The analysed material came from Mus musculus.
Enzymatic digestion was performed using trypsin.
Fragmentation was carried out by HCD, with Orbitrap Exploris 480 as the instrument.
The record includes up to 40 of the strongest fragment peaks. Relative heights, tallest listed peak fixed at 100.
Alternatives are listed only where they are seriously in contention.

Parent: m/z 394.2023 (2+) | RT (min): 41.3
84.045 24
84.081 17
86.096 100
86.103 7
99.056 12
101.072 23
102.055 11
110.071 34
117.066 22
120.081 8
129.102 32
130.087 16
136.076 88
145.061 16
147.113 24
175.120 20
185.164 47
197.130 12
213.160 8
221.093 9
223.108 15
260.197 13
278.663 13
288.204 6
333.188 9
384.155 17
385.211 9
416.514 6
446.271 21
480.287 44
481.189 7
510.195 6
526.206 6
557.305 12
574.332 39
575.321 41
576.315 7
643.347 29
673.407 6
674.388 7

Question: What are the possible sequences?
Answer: GSYGYIK (0.90)

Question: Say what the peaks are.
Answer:
| m/z | ion |
|---|---|
| 84.081 | imm. K-NH3 |
| 86.096 | imm. L/I |
| 117.066 | a2 |
| 129.102 | y1-H2O |
| 130.087 | y1-NH3 |
| 136.076 | imm. Y |
| 145.061 | b2 |
| 147.113 | y1 |
| 221.093 | int YG |
| 260.197 | y2 |
| 384.155 | int YGY |
| 480.287 | y4 |
| 510.195 | b5-H2O |
| 643.347 | y5 |

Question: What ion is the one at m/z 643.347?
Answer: Ion: y5. m/z: 643.347. Corresponds to the last 5 residues (YGYIK), charge 1+.

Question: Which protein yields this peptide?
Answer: FYN-binding protein 1 (Fyb1, O35601), residues 545 to 551.